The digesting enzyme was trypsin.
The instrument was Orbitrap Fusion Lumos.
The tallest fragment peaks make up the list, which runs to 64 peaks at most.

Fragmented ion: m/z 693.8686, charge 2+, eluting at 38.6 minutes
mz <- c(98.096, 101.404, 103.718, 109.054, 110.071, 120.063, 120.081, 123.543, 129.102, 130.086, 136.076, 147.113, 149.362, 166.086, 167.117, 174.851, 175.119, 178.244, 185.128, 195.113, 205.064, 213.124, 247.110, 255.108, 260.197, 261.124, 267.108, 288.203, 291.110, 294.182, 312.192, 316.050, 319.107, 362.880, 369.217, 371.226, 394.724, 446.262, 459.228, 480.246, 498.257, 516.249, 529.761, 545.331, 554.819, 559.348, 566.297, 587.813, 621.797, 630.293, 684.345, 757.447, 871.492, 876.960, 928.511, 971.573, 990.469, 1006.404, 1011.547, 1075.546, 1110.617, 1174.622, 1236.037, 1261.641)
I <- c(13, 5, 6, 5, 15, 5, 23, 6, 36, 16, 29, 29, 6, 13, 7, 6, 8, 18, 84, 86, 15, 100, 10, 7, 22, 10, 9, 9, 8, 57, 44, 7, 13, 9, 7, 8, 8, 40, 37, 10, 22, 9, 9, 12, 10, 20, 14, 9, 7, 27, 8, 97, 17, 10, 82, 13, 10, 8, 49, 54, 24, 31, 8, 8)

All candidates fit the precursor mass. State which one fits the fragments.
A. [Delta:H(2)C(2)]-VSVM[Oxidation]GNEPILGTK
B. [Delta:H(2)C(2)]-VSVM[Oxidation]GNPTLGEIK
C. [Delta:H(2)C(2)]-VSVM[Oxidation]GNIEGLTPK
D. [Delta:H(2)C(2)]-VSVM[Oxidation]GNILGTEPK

[Delta:H(2)C(2)]-VSVM[Oxidation]GNPTLGEIK, labeled B. b and y ion matches: 13 for A, 16 for B, 13 for C and 13 for D.

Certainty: 0.90
Fragment ions: 147.11 is y1, 260.20 is y2, 446.26 is y4, 559.35 is y5, 757.45 is y7, 871.49 is y8, 928.51 is y9, 1075.55 is y10, 1174.62 is y11, 587.81 is y11++, 1261.64 is y12, 213.12 is b2, 312.19 is b3, 459.23 is b4, 516.25 is b5, 630.29 is b6, 129.10 is y1-H2O, 130.09 is y1-NH3, 371.23 is y3-H2O, 1011.55 is y10-CH4SO, 529.76 is y10-NH3++, 1110.62 is y11-CH4SO, 195.11 is b2-H2O, 294.18 is b3-H2O, 566.30 is b6-CH4SO, 98.10 is a1, 185.13 is a2, 205.06 is M[Oxidation]G internal, 247.11 is VM[Oxidation] internal, 319.11 is M[Oxidation]GN internal, 369.22 is PTLG internal, 498.26 is PTLGE internal